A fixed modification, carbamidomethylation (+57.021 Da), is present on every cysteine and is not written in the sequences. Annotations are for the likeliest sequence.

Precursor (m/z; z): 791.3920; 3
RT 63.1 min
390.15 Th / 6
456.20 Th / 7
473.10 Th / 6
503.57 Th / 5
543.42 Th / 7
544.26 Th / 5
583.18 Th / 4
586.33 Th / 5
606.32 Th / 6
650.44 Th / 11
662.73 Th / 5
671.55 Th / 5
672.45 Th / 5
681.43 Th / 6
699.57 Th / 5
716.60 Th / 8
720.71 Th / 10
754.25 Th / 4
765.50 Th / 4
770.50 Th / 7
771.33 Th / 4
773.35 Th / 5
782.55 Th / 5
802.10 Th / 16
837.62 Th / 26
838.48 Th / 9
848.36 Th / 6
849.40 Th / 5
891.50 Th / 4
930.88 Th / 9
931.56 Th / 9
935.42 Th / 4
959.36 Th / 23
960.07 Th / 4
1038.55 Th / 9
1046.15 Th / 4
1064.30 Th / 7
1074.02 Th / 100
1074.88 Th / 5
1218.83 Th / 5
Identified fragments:
ion	m/z
y4	390.15
b5	456.20
y13(2+)	606.32
b7-H2O	681.43
b7	699.57
y15(2+)	720.71
b8	770.50
b8 13C	771.33
y16(2+)	802.10
y17(2+)	837.62
y18(2+)	930.88
y19(2+)	959.36
Suggested sequence: IIGGDGWAYDIGSGGVDHVLASGR, probability 90%
Modified residues: none
Molecular formula: C104H158N30O34
Cleavages seen: 7 of 23
Specificity: one end was not made by the enzyme
Stretches of unproven order: I1-D5, D10-I11, G12-L20, A21-R24

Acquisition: Sample origin: Cutibacterium granulosum DSM 20700. Digested with trypsin. Precursors were fragmented using CID; instrument: Orbitrap Fusion Lumos. The fragment scans are low resolution (about ±0.5 m/z).